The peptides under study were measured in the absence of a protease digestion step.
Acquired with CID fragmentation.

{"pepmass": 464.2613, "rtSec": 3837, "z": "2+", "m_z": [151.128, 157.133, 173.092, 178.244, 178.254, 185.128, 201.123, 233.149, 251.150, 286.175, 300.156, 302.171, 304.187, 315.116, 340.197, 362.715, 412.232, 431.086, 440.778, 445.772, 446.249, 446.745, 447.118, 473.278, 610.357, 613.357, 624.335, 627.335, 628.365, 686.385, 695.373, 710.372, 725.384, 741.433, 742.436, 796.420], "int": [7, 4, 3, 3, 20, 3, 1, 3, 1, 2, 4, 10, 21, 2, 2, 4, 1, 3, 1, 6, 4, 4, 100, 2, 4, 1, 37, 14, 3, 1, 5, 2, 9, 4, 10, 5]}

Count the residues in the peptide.
Peptide length = 9 residues.

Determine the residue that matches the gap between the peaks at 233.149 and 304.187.
Subtraction gives 71.038, which matches the residue mass of alanine (A) (71.037).

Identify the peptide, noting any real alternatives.
ALDPNIATL (99%)

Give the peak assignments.
233.149: y2
304.187: y3
628.365: y6
185.128: b2
300.156: b3
624.335: b6
695.373: b7
796.420: b8
286.175: y3-H2O
610.357: y6-H2O
725.384: y7-H2O
157.133: a2

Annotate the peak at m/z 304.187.
m/z 304.187, ion y3, the last 3 residues (ATL), charge 1+.

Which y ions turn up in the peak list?
y2, y3 and y6.

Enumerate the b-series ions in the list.
b2, b3, b6, b7 and b8.